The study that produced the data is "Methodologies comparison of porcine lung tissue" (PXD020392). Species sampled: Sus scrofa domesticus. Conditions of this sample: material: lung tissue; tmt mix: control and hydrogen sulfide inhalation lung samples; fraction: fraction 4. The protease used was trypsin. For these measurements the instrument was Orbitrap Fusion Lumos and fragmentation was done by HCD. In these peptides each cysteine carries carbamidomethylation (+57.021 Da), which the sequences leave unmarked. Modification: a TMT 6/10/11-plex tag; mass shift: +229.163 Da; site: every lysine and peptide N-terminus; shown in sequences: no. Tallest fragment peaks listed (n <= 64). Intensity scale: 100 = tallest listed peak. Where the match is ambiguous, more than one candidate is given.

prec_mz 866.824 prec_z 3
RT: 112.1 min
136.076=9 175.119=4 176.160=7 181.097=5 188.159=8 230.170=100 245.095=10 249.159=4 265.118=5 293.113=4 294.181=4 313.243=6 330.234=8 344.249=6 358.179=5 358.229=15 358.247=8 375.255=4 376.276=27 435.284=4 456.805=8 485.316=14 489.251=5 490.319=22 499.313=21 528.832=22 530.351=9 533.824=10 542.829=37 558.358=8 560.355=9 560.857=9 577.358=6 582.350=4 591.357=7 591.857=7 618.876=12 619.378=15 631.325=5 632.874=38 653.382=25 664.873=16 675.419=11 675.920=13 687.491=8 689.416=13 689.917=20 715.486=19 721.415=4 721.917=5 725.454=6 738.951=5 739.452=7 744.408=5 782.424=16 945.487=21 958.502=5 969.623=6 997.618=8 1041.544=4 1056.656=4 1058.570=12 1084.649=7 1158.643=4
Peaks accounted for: 376.276 -> y1+, 490.319 -> y2+, 653.382 -> y3+, 782.424 -> y4+, 945.487 -> y5+, 1058.570 -> y6+, 358.229 -> b1+, 715.486 -> b2+, 358.247 -> b2++, 435.284 -> b4++, 997.618 -> b5+, 499.313 -> b5++, 1084.649 -> b6+, 542.829 -> b6++, 591.357 -> b7++, 664.873 -> b8++, 721.415 -> b9++, 1041.544 -> y6-NH3+, 533.824 -> b6-H2O++, 582.350 -> b7-H2O++, 330.234 -> a1+, 687.491 -> a2+, 969.623 -> a5+, 1056.656 -> a6+, 245.095 -> int(PM[Oxidation]), 265.118 -> int(YE-CO), 293.113 -> int(YE), 358.179 -> int(PM[Oxidation]L), 136.076 -> immonium Y, 230.170 -> whole tag, 591.857 -> b7++ 13C, 721.917 -> b9++ 13C
Likeliest peptide: QKPGQSPM[Oxidation]LVIYEYNK
Estimated confidence: very high, 99%
Modifications: oxidation on M8
Chemical formula: C110[13C]12H195N24[15N]3O32S
Bond coverage: 14 of 15
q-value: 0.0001
Observed mass: 2597.450 Da
Residues the ladder does not order: P3-G4